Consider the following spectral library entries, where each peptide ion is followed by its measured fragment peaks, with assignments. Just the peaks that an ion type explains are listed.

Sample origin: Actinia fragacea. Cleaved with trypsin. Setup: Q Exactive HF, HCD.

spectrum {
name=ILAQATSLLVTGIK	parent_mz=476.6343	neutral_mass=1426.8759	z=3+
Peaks
101.071 (12.1%) [immonium Q]
129.103 (31.5%) [y1-H2O]
130.087 (24.8%) [y1-NH3]
147.113 (44.6%) [y1]
157.134 (33.3%) [internal-LA-CO]
185.129 (24.4%) [internal-LA]
185.165 (24.2%) [internal-LV-CO]
199.181 (65.8%) [a2]
200.103 (49.6%) [internal-AQ]
201.124 (29.1%) [y4-NH3^2]
213.160 (17.3%) [internal-LV]
227.176 (40.7%) [b2]
240.135 (16.6%) [internal-VTG-H2O]
258.146 (11.7%) [internal-VTG]
260.196 (9.7%) [y2]
271.140 (17.8%) [internal-AQA]
272.161 (8.6%) [internal-TGI]
296.198 (7.4%) [internal-SLL-H2O]
298.214 (9.2%) [b3]
313.186 (16.4%) [internal-LAQ]
314.207 (10.4%) [internal-SLL]
317.218 (27.5%) [y3]
371.229 (9.2%) [internal-LVTG]
384.224 (12.2%) [internal-LAQA]
418.266 (85.7%) [y4]
426.272 (12.5%) [b4]
497.307 (20.0%) [b5]
499.325 (9.1%) [y5-H2O]
517.335 (99.4%) [y5]
630.418 (100.0%) [y6]
667.372 (12.8%) [b7-H2O]
685.385 (8.0%) [b7]
743.497 (14.2%) [y7]
830.535 (28.6%) [y8]
1002.612 (10.4%) [y10]
}
Match confidence: confident, 99%

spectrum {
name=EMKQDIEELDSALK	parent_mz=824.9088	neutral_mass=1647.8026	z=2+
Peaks
101.071 (4.9%) [immonium Q]
102.056 (3.6%) [a1]
104.053 (2.9%) [immonium M]
129.103 (100.0%) [y1-H2O]
130.087 (8.8%) [y1-NH3]
147.113 (22.6%) [y1]
229.119 (3.3%) [internal-DI]
233.096 (10.0%) [a2]
260.143 (5.1%) [internal-MK]
260.197 (12.3%) [y2]
261.091 (3.0%) [b2]
331.235 (5.6%) [y3]
357.177 (3.2%) [internal-QDI]
371.175 (5.7%) [b3-H2O]
388.202 (3.6%) [internal-MKQ]
389.185 (2.7%) [b3]
418.266 (23.4%) [y4]
485.270 (2.6%) [internal-KQDI]
487.204 (2.6%) [internal-DIEE]
499.233 (10.6%) [b4-H2O]
517.244 (7.8%) [b4]
533.293 (11.5%) [y5]
614.258 (7.6%) [b5-H2O]
632.271 (4.6%) [b5]
646.376 (9.6%) [y6]
686.356 (3.4%) [y12-NH3^2]
686.858 (3.7%) [y12-NH3^2 13C]
694.867 (23.5%) [y12^2]
727.344 (4.5%) [b6-H2O]
760.384 (3.6%) [y13^2]
775.419 (12.1%) [y7]
815.904 (20.8%) [parent-H2O^2]
816.403 (27.4%) [parent-H2O^2 13C]
904.461 (20.7%) [y8]
985.421 (2.6%) [b8-H2O]
986.428 (2.7%) [b8-H2O 13C]
1017.546 (13.9%) [y9]
1132.573 (33.9%) [y10]
1231.545 (2.5%) [b10]
1242.622 (5.1%) [y11-H2O]
1243.611 (14.9%) [y11-NH3]
1260.632 (23.9%) [y11]
1372.602 (2.5%) [b12-NH3]
1388.726 (4.3%) [y12]
}
Match confidence: confident, 99%